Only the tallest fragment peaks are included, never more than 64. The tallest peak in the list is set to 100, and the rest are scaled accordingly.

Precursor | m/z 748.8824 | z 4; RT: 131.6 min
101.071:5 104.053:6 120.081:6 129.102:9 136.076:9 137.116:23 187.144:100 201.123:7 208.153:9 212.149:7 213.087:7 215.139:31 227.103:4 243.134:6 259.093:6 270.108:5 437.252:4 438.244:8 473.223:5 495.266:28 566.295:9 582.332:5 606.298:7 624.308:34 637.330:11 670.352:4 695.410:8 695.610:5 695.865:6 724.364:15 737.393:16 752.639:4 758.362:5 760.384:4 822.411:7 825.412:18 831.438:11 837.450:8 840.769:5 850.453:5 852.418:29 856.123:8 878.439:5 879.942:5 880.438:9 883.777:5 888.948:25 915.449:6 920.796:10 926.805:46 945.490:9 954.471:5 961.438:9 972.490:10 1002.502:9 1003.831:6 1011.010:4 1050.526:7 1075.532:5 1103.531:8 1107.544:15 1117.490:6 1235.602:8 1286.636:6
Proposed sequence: TIEELEKEMLN(deam)GQKLQGPQTSAEVYR, almost certain
PTMs: deamidation on N11; Theoretical neutral mass: 2991.4859 Da; Bonds covered: 16 of 25; Protein match: Glycerol-3-phosphate dehydrogenase 1-like protein (GPD1L, Q8N335); Residues: 285-310; Organism: Homo sapiens; Order taken from the database: T1-I2, L5-K7, G12-L15, P18-Q19, V24-R26
Peak annotations: 101.071 [imm(Q)], 104.053 [imm(M)], 136.076 [imm(Y)], 187.144 [a2+], 215.139 [b2+], 243.134 [internal IE], 259.093 [internal EE], 437.252 [y3+], 473.223 [b4+], 566.295 [y4+], 637.330 [y5+], 724.364 [y6+], 825.412 [y7+], 831.438 [y15++], 840.769 [y22+++], 879.942 [y16-H2O++], 880.438 [y16-NH3++], 883.777 [y23+++], 888.948 [y16++], 945.490 [y17++], 954.471 [b8-H2O+], 972.490 [b8+], 1002.502 [y18-NH3++], 1011.010 [y18++], 1050.526 [y9+], 1075.532 [y19++], 1103.531 [b9+], 1107.544 [y10+], 1235.602 [y11+]

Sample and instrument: The biological source of the sample is Homo sapiens. The digest was prepared with trypsin. Tandem mass spectra were obtained by HCD.